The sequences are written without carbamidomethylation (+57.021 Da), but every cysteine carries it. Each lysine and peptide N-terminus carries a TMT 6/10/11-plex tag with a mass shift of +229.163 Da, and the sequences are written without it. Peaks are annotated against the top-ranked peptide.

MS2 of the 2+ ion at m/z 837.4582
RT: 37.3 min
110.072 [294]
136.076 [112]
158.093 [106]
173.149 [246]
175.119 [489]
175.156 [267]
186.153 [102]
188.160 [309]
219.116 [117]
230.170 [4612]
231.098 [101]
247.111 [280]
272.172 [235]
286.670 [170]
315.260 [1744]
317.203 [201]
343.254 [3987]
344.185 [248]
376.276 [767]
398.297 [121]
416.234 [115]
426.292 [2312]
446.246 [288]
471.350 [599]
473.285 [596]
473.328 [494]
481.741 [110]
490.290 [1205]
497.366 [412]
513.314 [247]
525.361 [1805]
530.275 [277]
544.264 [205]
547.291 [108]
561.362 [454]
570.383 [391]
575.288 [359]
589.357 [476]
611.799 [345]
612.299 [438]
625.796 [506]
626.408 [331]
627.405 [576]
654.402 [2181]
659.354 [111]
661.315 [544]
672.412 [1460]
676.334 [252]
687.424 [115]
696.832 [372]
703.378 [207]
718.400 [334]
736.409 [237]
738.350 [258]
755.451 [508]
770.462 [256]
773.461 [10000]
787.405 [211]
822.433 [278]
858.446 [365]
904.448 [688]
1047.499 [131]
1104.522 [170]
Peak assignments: 376.276 = y1 +K | 473.328 = y2 +P | 570.383 = y3 +P | 627.405 = y4 +G | 770.462 = y5 +E(+14.02) | 317.203 = b1 +S | 446.246 = b2 +E | 575.288 = b3 +E | 676.334 = b4 +T | 904.448 = b6 +LD | 1047.499 = b7 +E(+14.02) | 1104.522 = b8 +G | 547.291 = a3 | 230.170 = tag ion
Call: SEETLDE(+14.02)GPPK (0.40); else anything else (0.60)
Observed mass: 1672.902 Da

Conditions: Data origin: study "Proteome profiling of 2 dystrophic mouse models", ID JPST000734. The sample under study is from Mus musculus. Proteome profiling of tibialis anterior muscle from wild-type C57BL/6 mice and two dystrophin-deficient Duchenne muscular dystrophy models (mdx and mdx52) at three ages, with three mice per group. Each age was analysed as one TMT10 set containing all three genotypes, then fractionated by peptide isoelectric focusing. Sample details: strain: C57BL/6 background; material: tibialis anterior muscle; health: mixed: healthy and Duchenne muscular dystrophy models; multiplexed genotypes: wild type, mdx, mdx52 (3 mice each); fraction: IEF fraction 22. The digesting enzyme was trypsin. Note that the data were acquired on Q Exactive with HCD fragmentation.